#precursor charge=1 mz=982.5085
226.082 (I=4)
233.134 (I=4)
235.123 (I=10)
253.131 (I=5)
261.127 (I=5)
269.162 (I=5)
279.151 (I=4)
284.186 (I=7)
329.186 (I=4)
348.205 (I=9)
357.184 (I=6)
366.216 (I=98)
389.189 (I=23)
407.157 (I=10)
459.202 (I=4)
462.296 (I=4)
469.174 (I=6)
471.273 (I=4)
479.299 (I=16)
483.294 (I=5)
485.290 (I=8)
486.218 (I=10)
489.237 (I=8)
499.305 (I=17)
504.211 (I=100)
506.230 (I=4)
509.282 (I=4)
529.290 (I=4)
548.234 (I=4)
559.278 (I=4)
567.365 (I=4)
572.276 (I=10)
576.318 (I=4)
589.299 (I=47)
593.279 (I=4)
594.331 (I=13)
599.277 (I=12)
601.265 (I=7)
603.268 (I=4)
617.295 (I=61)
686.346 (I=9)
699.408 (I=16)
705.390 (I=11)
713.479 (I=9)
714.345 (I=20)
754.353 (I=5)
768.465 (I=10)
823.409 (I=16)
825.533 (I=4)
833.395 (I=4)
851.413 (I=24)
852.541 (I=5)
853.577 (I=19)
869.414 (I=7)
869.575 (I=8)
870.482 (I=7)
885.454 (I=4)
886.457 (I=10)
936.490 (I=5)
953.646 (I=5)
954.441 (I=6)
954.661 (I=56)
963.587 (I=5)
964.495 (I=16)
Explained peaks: 269.162 [y2] | 366.216 [y3] | 479.299 [y4] | 594.331 [y5] | 885.454 [y7] | 261.127 [b2] | 389.189 [b3] | 504.211 [b4] | 617.295 [b5] | 714.345 [b6] | 851.413 [b7] | 348.205 [y3-H2O] | 576.318 [y5-H2O] | 599.277 [b5-H2O] | 833.395 [b7-H2O] | 233.134 [a2] | 589.299 [a5] | 686.346 [a6] | 823.409 [a7] | 964.495 [prec-H2O] | 235.123 [int. PH] | 357.184 [int. QDL] | 407.157 [int. YQD]
Sequences that fit: {"PYQDLPHL": "very high, 99%"}
Chemical formula: C46H67N11O13
Mass error: +9.4 ppm
Source protein: Monoglyceride lipase (MGLL, Q99685)
Position in protein: 15-22
Taxon: Homo sapiens
Observed mass: 981.501 Da
Residues the ladder does not order: none

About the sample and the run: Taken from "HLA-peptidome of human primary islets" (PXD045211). Source species: Homo sapiens. Sample conditions: material: pancreatic islets; clinical group: non-diabetic donor; treatment: none (untreated); extract: HLA class I-bound peptides (W6/32 immunoprecipitation). Digestion enzyme: none used. The instrument used was timsTOF SCP.